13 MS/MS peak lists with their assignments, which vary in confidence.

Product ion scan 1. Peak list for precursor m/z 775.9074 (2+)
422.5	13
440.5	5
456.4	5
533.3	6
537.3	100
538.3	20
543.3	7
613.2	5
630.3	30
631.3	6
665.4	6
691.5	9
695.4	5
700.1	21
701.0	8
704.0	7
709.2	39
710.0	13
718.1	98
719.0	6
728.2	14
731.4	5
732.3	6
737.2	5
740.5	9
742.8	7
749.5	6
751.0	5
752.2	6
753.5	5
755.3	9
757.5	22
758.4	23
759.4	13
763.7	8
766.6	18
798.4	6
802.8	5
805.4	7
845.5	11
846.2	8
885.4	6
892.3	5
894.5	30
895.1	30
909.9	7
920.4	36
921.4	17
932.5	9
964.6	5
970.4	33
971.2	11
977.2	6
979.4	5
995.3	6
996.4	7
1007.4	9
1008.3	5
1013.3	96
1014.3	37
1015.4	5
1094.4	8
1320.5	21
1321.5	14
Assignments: nothing assigned
Peptide candidates: unknown

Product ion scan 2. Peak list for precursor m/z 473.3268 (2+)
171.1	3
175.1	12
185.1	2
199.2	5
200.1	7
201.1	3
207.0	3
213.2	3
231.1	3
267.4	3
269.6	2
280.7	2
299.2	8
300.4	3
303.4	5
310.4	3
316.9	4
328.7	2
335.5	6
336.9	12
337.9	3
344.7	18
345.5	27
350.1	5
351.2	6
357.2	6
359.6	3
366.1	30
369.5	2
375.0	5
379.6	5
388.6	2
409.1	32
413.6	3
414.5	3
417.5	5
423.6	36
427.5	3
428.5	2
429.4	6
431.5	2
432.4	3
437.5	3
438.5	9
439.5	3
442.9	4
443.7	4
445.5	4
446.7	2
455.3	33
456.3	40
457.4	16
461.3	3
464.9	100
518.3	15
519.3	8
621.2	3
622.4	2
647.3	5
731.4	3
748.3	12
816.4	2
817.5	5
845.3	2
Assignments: nothing assigned
Peptide candidates: no confident match

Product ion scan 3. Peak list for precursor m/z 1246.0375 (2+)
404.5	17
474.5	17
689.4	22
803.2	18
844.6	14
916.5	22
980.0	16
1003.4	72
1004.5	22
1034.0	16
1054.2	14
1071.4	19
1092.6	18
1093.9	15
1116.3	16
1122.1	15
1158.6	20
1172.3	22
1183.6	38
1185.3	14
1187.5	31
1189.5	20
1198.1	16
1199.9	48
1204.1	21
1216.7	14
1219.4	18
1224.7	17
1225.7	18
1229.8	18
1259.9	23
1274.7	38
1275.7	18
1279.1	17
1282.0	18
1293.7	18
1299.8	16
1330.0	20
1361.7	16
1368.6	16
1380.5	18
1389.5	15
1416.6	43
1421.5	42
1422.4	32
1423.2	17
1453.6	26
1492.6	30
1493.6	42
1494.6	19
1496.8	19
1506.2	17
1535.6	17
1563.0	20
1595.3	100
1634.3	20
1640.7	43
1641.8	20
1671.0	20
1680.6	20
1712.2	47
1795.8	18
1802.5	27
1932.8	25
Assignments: 1003.4 y_9 | 1421.5 y_13 | 1274.7 y_12 | 1422.4 y_13+i | 1187.5 y_11 | 1492.6 y_14 | 1802.5 b_17 | 689.4 y_6 | 1004.5 y_9+i | 916.5 y_8 | 1275.7 y_12+i | 1116.3 y_10
Peptide candidates:
- NQGAC[+45.9877]GSC[+45.9877]WAFSAISNIEGVWAK - 90%
Monoisotopic mass: 2490.0589 Da; Matched intensity: 24%; Protein match: Uncharacterized protein (BEMITA_LOCUS708, A0A9N9ZZM6)

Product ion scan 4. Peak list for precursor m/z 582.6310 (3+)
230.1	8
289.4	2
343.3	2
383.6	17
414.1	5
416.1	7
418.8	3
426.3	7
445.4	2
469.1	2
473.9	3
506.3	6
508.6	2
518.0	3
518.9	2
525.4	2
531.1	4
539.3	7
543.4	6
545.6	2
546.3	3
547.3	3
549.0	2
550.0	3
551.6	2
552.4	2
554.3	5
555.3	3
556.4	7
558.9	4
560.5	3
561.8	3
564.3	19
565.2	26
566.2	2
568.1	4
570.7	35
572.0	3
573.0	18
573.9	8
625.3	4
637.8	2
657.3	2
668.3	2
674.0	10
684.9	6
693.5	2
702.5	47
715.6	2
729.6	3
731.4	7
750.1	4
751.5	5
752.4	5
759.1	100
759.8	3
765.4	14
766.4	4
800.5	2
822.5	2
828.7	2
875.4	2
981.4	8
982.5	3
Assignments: 565.2 y_5 | 573.0 b_5 | 383.6 y_7²⁺ | 765.4 y_7 | 573.9 b_5+i | 981.4 b_9 | 766.4 y_7+i | 982.5 b_9+i | 418.8 y_8²⁺ | 637.8 y_12²⁺ | 566.2 y_5+i
Peptide candidates:
- ELDNTSIHATVYSAPK - 50%
- something else - 50%

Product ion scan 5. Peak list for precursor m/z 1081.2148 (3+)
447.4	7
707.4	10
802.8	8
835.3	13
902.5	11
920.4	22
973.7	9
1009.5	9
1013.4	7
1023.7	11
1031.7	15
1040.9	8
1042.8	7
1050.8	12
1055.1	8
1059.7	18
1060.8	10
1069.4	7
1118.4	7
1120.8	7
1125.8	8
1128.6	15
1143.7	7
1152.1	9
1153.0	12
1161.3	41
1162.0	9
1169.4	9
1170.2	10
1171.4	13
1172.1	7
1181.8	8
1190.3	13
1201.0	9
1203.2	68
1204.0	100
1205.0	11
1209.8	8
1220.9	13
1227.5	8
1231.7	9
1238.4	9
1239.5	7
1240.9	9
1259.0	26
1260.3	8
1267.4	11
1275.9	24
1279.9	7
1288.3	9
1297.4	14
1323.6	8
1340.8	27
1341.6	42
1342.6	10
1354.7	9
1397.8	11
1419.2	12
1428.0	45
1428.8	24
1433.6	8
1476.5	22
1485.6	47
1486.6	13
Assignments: nothing assigned
Peptide candidates: none found

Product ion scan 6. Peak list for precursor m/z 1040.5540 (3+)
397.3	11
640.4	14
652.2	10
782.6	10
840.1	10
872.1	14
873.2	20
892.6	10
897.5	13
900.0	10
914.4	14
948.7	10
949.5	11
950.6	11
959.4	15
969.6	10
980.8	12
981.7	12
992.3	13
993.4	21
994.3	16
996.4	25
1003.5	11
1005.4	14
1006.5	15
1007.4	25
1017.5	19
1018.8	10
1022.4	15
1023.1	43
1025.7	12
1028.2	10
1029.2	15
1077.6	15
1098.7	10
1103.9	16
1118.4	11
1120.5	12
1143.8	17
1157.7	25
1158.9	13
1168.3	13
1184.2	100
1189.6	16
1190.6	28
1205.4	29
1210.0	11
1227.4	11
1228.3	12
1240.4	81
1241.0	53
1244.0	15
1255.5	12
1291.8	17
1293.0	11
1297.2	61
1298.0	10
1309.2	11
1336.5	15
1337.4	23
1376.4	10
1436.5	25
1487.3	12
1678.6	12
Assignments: nothing assigned
Peptide candidates: unidentified

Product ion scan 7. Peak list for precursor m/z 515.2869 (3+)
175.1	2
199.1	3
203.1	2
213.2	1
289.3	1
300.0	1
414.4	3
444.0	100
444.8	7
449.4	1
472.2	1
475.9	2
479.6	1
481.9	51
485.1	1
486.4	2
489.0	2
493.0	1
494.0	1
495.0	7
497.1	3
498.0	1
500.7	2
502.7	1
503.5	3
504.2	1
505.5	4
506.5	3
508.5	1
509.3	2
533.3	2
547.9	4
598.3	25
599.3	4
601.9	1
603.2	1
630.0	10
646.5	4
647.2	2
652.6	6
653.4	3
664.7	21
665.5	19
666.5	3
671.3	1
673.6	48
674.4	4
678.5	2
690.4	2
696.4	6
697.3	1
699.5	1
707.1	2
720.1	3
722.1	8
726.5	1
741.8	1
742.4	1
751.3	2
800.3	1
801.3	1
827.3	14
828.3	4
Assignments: 481.9 y_14³⁺ | 673.6 y_13²⁺ | 598.3 y_6 | 664.7 y_13-H2O²⁺ or y_13-NH3²⁺ | 630.0 y_12²⁺ | 722.1 y_14²⁺ | 599.3 y_6+i | 199.1 b_2
Peptide candidates:
- TPSGSQIFKPPVSAK - 95%
Monoisotopic mass: 1542.8406 Da; Matched intensity: 40%; Protein match: PDZ and LIM domain protein Zasp (BEMITA_LOCUS6329, A0A9P0CF36)

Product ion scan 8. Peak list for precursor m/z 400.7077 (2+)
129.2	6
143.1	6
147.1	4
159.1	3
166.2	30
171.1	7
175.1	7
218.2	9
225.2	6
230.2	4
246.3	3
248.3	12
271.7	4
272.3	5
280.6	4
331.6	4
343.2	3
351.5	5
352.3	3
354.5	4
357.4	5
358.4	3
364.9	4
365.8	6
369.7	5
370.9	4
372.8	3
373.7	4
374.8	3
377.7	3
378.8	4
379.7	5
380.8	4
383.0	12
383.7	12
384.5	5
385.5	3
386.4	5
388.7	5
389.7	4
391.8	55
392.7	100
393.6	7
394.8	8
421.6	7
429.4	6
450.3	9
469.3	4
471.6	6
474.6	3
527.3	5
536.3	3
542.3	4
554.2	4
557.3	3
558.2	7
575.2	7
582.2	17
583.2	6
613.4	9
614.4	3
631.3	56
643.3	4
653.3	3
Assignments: nothing assigned
Peptide candidates: unidentified

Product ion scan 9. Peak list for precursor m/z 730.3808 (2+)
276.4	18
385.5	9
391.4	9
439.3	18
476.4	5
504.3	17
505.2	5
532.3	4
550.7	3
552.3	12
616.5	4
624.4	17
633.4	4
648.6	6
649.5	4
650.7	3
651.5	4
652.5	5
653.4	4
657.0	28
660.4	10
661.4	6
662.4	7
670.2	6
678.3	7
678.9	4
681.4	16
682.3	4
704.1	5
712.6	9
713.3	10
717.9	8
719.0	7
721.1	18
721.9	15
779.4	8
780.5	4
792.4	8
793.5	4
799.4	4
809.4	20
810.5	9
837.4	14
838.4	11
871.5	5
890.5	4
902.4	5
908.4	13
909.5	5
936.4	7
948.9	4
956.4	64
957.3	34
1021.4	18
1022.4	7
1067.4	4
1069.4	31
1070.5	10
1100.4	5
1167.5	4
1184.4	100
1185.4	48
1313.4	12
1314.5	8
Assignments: nothing assigned
Peptide candidates: unknown

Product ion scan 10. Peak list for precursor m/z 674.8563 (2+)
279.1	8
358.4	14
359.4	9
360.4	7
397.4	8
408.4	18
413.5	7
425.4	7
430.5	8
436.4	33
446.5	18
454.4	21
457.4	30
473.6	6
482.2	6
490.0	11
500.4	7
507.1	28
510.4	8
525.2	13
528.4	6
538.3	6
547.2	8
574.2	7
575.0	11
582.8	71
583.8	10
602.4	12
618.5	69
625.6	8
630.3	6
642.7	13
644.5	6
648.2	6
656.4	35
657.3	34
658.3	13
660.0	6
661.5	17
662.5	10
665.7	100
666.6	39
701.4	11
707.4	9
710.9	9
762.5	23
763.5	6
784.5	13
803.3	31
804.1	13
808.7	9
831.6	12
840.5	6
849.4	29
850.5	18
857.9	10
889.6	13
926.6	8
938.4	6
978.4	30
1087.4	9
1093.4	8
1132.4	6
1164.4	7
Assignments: nothing assigned
Peptide candidates: no peptide assigned

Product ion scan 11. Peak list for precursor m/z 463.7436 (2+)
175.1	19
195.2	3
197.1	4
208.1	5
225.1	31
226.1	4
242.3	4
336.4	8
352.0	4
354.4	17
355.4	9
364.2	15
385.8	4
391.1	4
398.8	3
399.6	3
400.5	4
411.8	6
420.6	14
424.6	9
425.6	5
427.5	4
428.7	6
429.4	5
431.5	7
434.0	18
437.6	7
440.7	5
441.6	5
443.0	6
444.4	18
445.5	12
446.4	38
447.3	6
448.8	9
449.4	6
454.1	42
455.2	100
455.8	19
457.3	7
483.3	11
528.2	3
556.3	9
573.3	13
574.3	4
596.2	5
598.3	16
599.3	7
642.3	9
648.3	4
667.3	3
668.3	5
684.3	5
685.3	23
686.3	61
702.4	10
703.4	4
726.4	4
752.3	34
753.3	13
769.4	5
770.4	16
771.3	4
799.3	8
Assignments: 455.2 parent-H2O²⁺ | 752.3 b_6 | 225.1 b_2 | 685.3 y_5-NH3 | 175.1 y_1 | 444.4 y_3 | 420.6 y_6²⁺ | 573.3 y_4 | 753.3 b_6+i | 483.3 b_4 | 702.4 y_5 | 556.3 y_4-NH3 | 596.2 b_5 | 684.3 y_5-H2O | 197.1 a_2 | 574.3 y_4+i | 703.4 y_5+i
Peptide candidates:
- SHEELRR - 90%
Monoisotopic mass: 925.4730 Da; Matched intensity: 41%; Protein match: N-dimethylarginine dimethylaminohydrolase (BEMITA_LOCUS1352, A0A9P0EY38)

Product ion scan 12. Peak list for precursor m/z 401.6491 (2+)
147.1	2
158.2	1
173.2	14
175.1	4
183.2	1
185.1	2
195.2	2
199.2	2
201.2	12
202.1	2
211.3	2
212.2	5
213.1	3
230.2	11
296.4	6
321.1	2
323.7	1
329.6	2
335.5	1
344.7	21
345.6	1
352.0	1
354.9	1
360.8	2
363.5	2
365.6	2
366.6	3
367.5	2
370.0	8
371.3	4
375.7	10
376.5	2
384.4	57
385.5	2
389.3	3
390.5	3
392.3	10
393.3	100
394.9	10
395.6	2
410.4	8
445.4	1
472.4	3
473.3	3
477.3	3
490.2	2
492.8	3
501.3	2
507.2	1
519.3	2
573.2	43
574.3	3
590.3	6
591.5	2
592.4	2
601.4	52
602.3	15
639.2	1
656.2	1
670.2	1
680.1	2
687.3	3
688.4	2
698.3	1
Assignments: nothing assigned
Peptide candidates: not identified

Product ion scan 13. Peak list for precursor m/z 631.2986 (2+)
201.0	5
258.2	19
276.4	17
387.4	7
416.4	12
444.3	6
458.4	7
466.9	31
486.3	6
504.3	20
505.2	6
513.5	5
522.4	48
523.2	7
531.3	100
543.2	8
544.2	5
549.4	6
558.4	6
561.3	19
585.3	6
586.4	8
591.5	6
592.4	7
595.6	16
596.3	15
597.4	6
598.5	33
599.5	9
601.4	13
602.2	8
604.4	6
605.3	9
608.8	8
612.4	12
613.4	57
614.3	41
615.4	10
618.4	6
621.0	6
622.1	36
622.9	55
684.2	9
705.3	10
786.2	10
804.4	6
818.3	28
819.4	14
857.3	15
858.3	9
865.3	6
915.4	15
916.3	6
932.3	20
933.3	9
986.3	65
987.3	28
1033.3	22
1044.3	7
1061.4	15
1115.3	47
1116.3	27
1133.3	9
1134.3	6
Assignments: 531.3 y_8²⁺ | 986.3 b_8 | 1115.3 b_9 | 622.1 parent-H2O²⁺ | 466.9 y_7²⁺ | 818.3 y_6 | 987.3 b_8+i | 1116.3 b_9+i | 932.3 y_7 | 561.3 y_4 | 915.4 y_7-NH3 | 857.3 b_7 | 1061.4 y_8 | 819.4 y_6+i | 858.3 b_7+i | 684.2 b_6-NH3 | 933.3 y_7+i | 543.2 y_4-H2O | 916.3 y_7-NH3+i | 201.0 b_2
Peptide candidates:
- AEENWAREEK - 90%
Monoisotopic mass: 1260.5735 Da; Matched intensity: 46%; Protein match: Myosin heavy chain, muscle (BEMITA_LOCUS1370, A0A9P0A0Z4)

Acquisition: The sample analysed here came from Bemisia tabaci. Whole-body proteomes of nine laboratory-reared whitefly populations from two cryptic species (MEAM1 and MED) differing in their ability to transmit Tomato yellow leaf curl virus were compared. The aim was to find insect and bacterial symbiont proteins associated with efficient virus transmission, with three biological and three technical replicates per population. Experimental condition: material: whole adult insects; medium: cotton seedlings. Digest: trypsin. For these measurements the instrument was LTQ Orbitrap Velos. Fragments were measured at unit resolution, so match them within 0.5 m/z.